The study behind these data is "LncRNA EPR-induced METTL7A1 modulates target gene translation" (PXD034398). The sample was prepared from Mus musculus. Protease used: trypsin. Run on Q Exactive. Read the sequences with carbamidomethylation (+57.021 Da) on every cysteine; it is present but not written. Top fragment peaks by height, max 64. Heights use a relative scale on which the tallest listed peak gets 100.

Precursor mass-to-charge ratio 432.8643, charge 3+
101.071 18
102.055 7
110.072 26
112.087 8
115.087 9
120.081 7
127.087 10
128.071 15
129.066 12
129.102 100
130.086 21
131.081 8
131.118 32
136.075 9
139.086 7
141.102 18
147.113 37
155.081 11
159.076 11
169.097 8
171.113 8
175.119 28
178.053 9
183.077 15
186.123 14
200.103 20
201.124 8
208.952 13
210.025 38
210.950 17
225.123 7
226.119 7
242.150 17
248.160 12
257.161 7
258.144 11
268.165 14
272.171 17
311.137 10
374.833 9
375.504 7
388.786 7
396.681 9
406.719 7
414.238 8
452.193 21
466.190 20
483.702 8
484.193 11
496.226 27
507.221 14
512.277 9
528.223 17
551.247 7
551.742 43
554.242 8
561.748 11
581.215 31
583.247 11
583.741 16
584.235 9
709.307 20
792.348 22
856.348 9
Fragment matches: 175.119 [y1], 466.190 [y3], 581.215 [y4], 709.307 [y5], 856.348 [y6], 528.223 [y8++], 242.150 [b2], 496.226 [b8++], 561.748 [b9++], 792.348 [y6-CH4SO], 483.702 [y7-H2O++], 484.193 [y7-NH3++], 583.247 [y9-H2O++], 583.741 [y9-NH3++], 225.123 [b2-NH3], 101.071 [Q immonium], 112.087 [R-NH3 immonium]
Best hit: LQAQM[Oxidation]KDCMR
Confidence in the match: firm
Other candidates: none found
Modified residues: oxidation on M5 | Calculated monoisotopic mass: 1295.5784 Da | Mass error: -5.7 ppm | Backbone bonds with an ion: 7 of 9 | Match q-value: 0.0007 | Species: Mus musculus